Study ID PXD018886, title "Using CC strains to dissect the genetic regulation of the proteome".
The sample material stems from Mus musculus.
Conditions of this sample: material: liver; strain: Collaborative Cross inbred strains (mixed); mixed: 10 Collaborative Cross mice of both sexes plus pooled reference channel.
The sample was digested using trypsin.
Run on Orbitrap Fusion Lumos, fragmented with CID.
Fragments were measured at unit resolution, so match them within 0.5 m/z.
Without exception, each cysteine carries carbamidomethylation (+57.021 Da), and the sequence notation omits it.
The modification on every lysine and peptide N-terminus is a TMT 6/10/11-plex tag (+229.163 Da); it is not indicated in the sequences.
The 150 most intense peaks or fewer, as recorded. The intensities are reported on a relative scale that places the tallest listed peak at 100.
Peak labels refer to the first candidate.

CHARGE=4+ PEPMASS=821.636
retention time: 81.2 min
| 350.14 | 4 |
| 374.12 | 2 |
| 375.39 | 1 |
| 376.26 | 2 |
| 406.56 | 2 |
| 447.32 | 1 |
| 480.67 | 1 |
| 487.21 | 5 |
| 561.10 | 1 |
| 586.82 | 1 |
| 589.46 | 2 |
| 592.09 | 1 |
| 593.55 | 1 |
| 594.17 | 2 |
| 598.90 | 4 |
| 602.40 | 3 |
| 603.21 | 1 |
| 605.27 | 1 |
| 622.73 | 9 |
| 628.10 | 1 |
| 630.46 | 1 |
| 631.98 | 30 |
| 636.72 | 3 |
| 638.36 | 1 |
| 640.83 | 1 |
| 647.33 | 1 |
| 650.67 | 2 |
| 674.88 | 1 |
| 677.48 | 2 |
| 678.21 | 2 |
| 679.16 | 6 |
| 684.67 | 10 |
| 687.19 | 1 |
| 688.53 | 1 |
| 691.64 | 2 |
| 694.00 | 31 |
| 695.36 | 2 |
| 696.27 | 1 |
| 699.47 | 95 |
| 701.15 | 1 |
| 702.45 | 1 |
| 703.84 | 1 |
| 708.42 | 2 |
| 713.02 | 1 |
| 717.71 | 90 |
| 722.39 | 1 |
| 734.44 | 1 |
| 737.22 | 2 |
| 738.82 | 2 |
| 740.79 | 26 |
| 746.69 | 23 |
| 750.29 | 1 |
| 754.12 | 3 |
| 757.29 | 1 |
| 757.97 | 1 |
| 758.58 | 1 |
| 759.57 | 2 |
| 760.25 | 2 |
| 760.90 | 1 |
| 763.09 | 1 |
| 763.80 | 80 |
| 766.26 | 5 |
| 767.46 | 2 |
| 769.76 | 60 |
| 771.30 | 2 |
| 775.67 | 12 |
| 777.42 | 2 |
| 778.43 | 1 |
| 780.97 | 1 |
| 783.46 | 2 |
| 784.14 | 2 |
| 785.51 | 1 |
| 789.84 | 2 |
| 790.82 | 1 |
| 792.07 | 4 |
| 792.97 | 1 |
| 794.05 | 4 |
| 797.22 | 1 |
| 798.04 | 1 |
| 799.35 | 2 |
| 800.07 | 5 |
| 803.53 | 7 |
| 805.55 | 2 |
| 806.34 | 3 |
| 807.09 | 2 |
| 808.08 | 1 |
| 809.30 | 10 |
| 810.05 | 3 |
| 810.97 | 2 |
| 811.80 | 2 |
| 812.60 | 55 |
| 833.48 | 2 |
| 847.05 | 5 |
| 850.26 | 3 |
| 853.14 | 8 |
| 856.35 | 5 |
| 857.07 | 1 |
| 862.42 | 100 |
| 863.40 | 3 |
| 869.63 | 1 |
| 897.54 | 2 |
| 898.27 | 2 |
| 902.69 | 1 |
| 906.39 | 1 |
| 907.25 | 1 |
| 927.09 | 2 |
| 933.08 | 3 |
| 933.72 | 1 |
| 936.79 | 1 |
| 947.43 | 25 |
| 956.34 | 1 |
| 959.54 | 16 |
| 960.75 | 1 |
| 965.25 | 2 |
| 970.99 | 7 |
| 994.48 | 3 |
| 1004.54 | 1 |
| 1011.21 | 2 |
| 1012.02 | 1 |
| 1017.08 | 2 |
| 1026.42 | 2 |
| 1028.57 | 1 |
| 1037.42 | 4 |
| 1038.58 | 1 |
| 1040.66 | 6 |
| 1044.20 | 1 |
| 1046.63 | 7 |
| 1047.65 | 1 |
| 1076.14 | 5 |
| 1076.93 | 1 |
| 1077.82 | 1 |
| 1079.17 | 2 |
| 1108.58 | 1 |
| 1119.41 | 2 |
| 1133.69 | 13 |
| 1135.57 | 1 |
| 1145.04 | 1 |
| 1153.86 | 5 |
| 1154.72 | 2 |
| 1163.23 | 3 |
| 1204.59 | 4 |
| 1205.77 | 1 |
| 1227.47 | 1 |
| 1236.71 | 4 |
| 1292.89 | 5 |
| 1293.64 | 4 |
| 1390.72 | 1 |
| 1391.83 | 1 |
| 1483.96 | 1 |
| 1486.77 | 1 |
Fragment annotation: 699.47 (y6+); 812.60 (y7+ +L); 959.54 (y8+ +F); 1046.63 (y9+ +S); 1133.69 (y10+ +S); 809.30 (y14++); 947.43 (b15++); 631.98 (b15+++); 1040.66 (b16++ +W); 694.00 (b16+++); 1076.14 (b17++ +A); 746.69 (b18+++ +S); 1163.23 (b19++ +S); 775.67 (b19+++); 1236.71 (b20++ +F); 862.42 (b21+++ +L); 740.79 (b18-H2O+++); 1047.65 (y9+ isotope)
Possible identities:
  GAMMGCSNPHPHCQVWASSFLPDIAQR: very strong, 99%
Mods: only the fixed ones | Elemental formula: C138[13C]4H216N41[15N]O40S4 | Cleavages seen: 8 of 26 | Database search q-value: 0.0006 | Measured neutral mass: 3282.515 Da